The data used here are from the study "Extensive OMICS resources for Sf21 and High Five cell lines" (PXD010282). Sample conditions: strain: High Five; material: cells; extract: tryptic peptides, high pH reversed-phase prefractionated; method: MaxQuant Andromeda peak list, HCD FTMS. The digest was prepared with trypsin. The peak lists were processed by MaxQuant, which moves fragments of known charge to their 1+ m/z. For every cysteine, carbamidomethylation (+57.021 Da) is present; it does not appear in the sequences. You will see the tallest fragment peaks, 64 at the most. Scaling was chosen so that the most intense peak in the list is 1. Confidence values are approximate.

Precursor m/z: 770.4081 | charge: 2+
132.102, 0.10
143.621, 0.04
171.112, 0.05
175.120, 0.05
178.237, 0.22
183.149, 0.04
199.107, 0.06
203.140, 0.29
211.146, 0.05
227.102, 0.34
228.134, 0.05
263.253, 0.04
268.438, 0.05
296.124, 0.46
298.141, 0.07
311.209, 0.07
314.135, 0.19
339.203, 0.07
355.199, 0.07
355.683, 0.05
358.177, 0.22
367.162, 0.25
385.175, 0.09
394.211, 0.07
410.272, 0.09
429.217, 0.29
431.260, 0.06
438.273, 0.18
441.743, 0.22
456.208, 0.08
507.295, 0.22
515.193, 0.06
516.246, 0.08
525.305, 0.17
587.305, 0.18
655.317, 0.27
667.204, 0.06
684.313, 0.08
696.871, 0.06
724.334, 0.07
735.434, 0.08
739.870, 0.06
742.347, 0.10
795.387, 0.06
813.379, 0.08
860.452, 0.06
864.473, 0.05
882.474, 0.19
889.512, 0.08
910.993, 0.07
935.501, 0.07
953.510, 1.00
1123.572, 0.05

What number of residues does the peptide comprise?
Length: 16 residues.

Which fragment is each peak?
y1 (132.102), y2 (203.140), y6 (587.305), b2 (171.112), b3 (228.134), b5 (438.273), b6 (525.305), b8 (735.434), b9 (882.474), b10 (953.510), b6-H2O (507.295), b9-H2O (864.473), b10-CH4SO (889.512), b10-H2O (935.501), PES-H2O internal (296.124), APE internal (298.141), PES internal (314.135), AGPL internal (339.203), GPLS internal (355.199), PLM[+15.9949] internal (358.177), APES internal (385.175), PLM[+15.9949]A internal (429.217), PESAA internal (456.208), PLM[+15.9949]APE internal (655.317)

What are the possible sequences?
VAGPLSPLM[+15.9949]APESAAL
Confidence: 99%

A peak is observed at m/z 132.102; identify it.
It is y1 at m/z 132.102: the last residue (L), charge 1+.

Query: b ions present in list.
b2, b3, b5, b6, b8, b9 and b10.